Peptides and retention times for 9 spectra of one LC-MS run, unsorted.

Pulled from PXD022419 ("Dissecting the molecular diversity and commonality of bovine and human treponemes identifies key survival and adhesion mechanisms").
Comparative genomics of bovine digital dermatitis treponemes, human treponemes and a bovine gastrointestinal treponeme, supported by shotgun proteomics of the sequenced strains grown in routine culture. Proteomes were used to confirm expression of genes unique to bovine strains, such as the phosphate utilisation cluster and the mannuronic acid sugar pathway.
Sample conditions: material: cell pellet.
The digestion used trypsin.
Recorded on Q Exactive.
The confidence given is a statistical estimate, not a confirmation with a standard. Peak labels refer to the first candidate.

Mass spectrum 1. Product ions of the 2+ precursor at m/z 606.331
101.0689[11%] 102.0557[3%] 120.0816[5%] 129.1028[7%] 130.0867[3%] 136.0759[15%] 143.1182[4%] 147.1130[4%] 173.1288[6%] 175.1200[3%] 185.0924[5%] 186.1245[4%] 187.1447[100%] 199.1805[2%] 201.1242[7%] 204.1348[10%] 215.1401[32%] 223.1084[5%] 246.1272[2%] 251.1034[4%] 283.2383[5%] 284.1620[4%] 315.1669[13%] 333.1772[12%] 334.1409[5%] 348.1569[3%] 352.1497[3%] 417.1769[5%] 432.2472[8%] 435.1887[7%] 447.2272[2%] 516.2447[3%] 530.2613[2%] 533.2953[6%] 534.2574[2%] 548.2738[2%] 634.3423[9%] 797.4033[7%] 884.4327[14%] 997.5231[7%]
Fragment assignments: 147.1130 (y1), 204.1348 (y2), 333.1772 (y3), 432.2472 (y4), 533.2953 (y5), 634.3423 (y6), 797.4033 (y7), 884.4327 (y8), 997.5231 (y9), 215.1401 (b2), 129.1028 (y1-H2O), 130.0867 (y1-NH3), 186.1245 (y2-H2O), 315.1669 (y3-H2O), 187.1447 (a2), 173.1288 (internal LS-CO), 201.1242 (internal LS), 223.1084 (internal SY-CO), 251.1034 (internal SY), 334.1409 (internal SYT-H2O), 352.1497 (internal SYT), 102.0557 (imm E), 136.0759 (imm Y)
Proposed peptide: TLLSYTTVEGK [confident, 99%]
Elution time: 44.1 minutes

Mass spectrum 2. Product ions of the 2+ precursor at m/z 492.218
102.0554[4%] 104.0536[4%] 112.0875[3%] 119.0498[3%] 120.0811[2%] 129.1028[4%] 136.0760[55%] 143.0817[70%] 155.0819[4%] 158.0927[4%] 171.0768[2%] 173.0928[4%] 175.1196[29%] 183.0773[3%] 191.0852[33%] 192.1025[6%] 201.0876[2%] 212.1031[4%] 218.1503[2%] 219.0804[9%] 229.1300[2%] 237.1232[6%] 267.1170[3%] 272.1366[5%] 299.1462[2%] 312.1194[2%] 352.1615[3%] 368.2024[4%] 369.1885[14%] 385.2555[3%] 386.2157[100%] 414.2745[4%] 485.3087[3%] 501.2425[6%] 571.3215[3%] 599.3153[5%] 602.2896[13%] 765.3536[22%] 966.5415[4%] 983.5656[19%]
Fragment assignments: 175.1196 (y1), 386.2157 (y3), 501.2425 (y4), 602.2896 (y5), 765.3536 (y6), 219.0804 (b2), 158.0927 (y1-NH3), 272.1366 (y2-NH3), 368.2024 (y3-H2O), 369.1885 (y3-NH3), 191.0852 (a2), 212.1031 (internal PN), 104.0536 (imm M), 112.0875 (imm R-NH3), 136.0760 (imm Y)
Proposed peptide: SMYTDPNR [confident, 99%]
Elution time: 22.6 minutes

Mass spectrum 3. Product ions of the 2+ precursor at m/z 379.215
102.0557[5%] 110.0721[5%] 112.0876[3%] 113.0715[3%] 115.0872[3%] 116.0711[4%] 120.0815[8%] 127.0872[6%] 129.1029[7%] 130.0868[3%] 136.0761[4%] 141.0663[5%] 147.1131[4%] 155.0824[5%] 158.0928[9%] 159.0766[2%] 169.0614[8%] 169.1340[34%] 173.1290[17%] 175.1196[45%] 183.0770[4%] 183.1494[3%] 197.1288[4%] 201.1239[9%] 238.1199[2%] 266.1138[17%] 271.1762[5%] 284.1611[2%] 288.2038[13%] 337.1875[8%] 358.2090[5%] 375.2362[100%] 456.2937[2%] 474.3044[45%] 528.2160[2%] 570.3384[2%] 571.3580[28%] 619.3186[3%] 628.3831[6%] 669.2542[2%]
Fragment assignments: 175.1196 (y1), 288.2038 (y2), 375.2362 (y3), 474.3044 (y4), 571.3580 (y5), 628.3831 (y6), 158.0928 (y1-NH3), 271.1762 (y2-NH3), 358.2090 (y3-NH3), 456.2937 (y4-H2O), 169.0614 (b2-H2O), 266.1138 (b3-H2O), 102.0557 (a1), 159.0766 (a2), 127.0872 (internal GP-CO), 155.0824 (internal GP), 169.1340 (internal PV-CO), 173.1290 (internal SL-CO), 197.1288 (internal PV), 201.1239 (internal SL), 284.1611 (internal PVS), 112.0876 (imm R-NH3)
Proposed peptide: EGPVSLR [confident, 99%]
Elution time: 26.4 minutes

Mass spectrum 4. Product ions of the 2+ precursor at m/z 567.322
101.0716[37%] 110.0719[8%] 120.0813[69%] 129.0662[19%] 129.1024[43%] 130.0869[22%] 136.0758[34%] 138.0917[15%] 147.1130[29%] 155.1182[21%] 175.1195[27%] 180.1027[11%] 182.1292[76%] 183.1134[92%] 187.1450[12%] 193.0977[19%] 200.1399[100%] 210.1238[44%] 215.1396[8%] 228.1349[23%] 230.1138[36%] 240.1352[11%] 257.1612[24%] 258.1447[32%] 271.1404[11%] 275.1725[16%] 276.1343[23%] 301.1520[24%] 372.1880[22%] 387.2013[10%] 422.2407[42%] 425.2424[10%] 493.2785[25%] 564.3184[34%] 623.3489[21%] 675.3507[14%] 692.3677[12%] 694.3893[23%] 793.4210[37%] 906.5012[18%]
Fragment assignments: 147.1130 (y1), 275.1725 (y2), 422.2407 (y3), 493.2785 (y4), 564.3184 (y5), 692.3677 (y6), 793.4210 (y7), 906.5012 (y8), 228.1349 (b2), 129.1024 (y1-H2O), 130.0869 (y1-NH3), 257.1612 (y2-H2O), 258.1447 (y2-NH3), 675.3507 (y6-NH3), 210.1238 (b2-H2O), 425.2424 (b4-NH3), 623.3489 (b6-H2O), 694.3893 (b7-H2O), 101.0716 (a1), 200.1399 (a2), 187.1450 (internal IT-CO), 215.1396 (internal IT), 230.1138 (internal TQ), 271.1404 (internal QAA), 276.1343 (internal FQ), 301.1520 (internal TQA), 372.1880 (internal TQAA), 120.0813 (imm F)
Proposed peptide: QVITQAAFQK [confident, 99%]
Elution time: 33.8 minutes

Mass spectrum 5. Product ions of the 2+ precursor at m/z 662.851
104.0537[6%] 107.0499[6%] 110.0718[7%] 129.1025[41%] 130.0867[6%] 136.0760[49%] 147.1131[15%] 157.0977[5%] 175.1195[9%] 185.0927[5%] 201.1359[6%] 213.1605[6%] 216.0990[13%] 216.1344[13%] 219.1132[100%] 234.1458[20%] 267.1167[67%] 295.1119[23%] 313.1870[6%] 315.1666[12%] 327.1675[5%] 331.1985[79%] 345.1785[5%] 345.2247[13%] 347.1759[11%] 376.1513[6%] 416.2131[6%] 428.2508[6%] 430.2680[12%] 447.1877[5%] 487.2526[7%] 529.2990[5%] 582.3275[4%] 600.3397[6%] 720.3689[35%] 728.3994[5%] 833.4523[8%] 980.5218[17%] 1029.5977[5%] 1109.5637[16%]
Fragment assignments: 175.1195 (y1), 345.2247 (y3), 720.3689 (y6), 833.4523 (y7), 980.5218 (y8), 1109.5637 (y9), 216.1344 (b2), 345.1785 (b3), 327.1675 (b3-H2O), 376.1513 (internal PYD), 447.1877 (internal PYDA), 487.2526 (internal EFLP), 136.0760 (imm Y)
Proposed peptide: SKEFLPYDAVR [confident, 99%]
Elution time: 40.0 minutes

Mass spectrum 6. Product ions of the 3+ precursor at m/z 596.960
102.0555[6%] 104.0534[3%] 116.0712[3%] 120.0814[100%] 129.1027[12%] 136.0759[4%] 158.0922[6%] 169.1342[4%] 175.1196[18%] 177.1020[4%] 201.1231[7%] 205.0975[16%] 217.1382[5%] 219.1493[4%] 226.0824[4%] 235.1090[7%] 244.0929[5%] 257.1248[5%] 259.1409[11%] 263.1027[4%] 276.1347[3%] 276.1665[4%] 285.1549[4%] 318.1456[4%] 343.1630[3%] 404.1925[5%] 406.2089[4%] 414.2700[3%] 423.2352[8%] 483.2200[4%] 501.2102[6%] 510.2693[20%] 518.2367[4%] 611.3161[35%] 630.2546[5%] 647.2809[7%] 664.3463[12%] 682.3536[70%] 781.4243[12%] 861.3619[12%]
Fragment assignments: 175.1196 (y1), 276.1665 (y2), 423.2352 (y3), 510.2693 (y4), 611.3161 (y5), 682.3536 (y6), 781.4243 (y7), 205.0975 (b2), 276.1347 (b3), 404.1925 (b4), 518.2367 (b5), 647.2809 (b6), 158.0922 (y1-NH3), 259.1409 (y2-NH3), 406.2089 (y3-NH3), 664.3463 (y6-H2O), 501.2102 (b5-NH3), 630.2546 (b6-NH3), 177.1020 (a2), 226.0824 (internal NE-H2O), 235.1090 (internal SF), 244.0929 (internal NE), 257.1248 (internal GAQ), 263.1027 (internal DF), 343.1630 (internal NEV), 102.0555 (imm E), 120.0814 (imm F)
Proposed peptide: FGAQNEVDFVATSFTR [confident, 99%]
Elution time: 62.6 minutes

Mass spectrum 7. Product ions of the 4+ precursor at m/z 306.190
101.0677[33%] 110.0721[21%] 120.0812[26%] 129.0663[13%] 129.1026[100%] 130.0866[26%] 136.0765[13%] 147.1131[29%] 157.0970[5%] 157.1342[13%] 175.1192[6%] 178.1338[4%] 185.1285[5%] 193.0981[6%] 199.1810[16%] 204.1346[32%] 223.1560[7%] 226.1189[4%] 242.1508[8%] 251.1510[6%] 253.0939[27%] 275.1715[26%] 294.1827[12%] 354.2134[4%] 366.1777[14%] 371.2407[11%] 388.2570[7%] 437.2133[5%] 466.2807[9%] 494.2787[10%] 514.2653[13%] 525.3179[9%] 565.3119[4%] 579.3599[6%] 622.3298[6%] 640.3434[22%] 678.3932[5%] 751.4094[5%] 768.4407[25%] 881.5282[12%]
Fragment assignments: 147.1131 (y1), 204.1346 (y2), 275.1715 (y3), 388.2570 (y4), 525.3179 (y5), 640.3434 (y6), 768.4407 (y7), 881.5282 (y8), 157.0970 (b2), 130.0866 (y1-NH3), 622.3298 (y6-H2O), 751.4094 (y7-NH3), 129.1026 (a2), 129.0663 (internal GA), 157.1342 (internal AL-CO), 185.1285 (internal AL), 223.1560 (internal HI-CO), 242.1508 (internal GAL), 251.1510 (internal HI), 253.0939 (internal DH), 366.1777 (internal DHI), 437.2133 (internal DHIA), 110.0721 (imm H)
Proposed peptide: VGALLKDHIAGK [confident, 99%]
Elution time: 27.0 minutes

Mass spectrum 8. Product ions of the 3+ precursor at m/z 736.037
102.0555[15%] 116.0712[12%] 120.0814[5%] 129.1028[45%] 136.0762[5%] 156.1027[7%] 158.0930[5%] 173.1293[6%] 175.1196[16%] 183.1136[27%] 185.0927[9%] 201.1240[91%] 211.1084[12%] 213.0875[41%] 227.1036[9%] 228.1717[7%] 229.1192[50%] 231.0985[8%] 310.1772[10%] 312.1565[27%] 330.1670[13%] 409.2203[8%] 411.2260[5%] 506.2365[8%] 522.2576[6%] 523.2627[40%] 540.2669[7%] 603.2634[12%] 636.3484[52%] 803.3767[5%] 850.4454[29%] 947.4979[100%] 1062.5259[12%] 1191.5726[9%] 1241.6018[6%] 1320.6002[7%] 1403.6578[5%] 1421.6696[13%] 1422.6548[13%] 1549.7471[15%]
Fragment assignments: 175.1196 (y1), 409.2203 (y3), 523.2627 (y4), 636.3484 (y5), 850.4454 (y7), 947.4979 (y8), 1062.5259 (y9), 1191.5726 (y10), 1320.6002 (y11), 1421.6696 (y12), 1549.7471 (y13), 229.1192 (b2), 158.0930 (y1-NH3), 506.2365 (y4-NH3), 1403.6578 (y12-H2O), 211.1084 (b2-H2O), 310.1772 (b3-H2O), 540.2669 (b5-H2O), 1241.6018 (b11-H2O), 102.0555 (a1), 201.1240 (a2), 185.0927 (internal DP-CO), 213.0875 (internal DP), 228.1717 (internal VK), 231.0985 (internal ET), 312.1565 (internal PDV), 330.1670 (internal VET), 136.0762 (imm Y)
Proposed peptide: EVVETVKTEEDPDVLNAYR [confident, 99%]
Elution time: 46.1 minutes

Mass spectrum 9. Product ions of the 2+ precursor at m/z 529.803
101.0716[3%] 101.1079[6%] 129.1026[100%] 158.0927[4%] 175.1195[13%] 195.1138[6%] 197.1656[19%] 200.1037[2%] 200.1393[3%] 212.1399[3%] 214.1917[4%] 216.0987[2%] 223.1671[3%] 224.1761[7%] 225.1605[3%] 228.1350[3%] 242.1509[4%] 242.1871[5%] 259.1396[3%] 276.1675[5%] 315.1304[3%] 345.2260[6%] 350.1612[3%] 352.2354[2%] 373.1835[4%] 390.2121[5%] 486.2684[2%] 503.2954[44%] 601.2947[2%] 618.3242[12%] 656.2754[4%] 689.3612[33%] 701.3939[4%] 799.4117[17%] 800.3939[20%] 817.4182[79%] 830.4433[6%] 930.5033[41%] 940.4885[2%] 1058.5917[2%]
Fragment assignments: 175.1195 (y1), 276.1675 (y2), 390.2121 (y3), 503.2954 (y4), 618.3242 (y5), 689.3612 (y6), 817.4182 (y7), 930.5033 (y8), 242.1871 (b2), 158.0927 (y1-NH3), 259.1396 (y2-NH3), 373.1835 (y3-NH3), 486.2684 (y4-NH3), 601.2947 (y5-NH3), 799.4117 (y7-H2O), 800.3939 (y7-NH3), 224.1761 (b2-H2O), 225.1605 (b2-NH3), 352.2354 (b3-H2O), 212.1399 (b4-H2O²⁺), 101.1079 (a1), 214.1917 (a2), 1058.5917 (precursor), 200.1037 (internal QA), 200.1393 (internal LN-CO), 216.0987 (internal NT), 228.1350 (internal LN), 242.1509 (internal IQ), 315.1304 (internal QAD), 101.0716 (imm Q)
Proposed peptide: KIQADLNTR [confident, 99%]
Elution time: 20.7 minutes